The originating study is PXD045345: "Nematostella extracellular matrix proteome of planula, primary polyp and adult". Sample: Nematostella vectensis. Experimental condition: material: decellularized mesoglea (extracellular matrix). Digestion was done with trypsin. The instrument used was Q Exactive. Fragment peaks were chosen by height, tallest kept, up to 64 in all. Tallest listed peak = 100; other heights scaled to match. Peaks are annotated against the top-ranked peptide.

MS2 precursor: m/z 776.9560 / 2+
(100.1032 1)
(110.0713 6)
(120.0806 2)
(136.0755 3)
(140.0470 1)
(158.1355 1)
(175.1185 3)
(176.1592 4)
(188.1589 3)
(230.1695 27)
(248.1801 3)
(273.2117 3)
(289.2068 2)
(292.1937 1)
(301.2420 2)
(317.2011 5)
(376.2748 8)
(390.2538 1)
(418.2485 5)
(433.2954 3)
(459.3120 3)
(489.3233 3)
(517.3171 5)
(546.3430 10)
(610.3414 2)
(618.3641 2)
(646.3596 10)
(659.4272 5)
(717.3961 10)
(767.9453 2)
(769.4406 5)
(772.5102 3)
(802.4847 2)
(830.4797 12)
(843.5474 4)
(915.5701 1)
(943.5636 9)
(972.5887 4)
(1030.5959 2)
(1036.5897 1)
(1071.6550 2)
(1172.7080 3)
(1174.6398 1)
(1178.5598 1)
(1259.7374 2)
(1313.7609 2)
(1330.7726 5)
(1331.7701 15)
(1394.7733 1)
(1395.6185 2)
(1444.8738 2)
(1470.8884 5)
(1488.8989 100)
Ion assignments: 376.27 y1; 610.34 y3; 1036.59 y7; 317.20 b1; 418.25 b2; 517.32 b3; 646.36 b4; 717.40 b5; 830.48 b6; 943.56 b7; 1030.60 b8; 459.31 y2-CH4SO; 546.34 y3-CH4SO; 659.43 y4-CH4SO; 772.51 y5-CH4SO; 843.55 y6-CH4SO; 972.59 y7-CH4SO; 1071.66 y8-CH4SO; 1172.71 y9-CH4SO; 289.21 a1; 390.25 a2; 489.32 a3; 618.36 a4; 802.48 a6; 915.57 a7; 767.95 p-H2O^2+; 230.17 whole tag
Proposed peptides: {"(+229.16)-STVEALISM(+15.99)K(+229.16)": "almost certain"}
Mods: a TMT 6/10/11-plex tag on the N-terminus, oxidation on M9 and a TMT 6/10/11-plex tag on K10
Error: +1.7 ppm
Bond coverage: 9 of 9
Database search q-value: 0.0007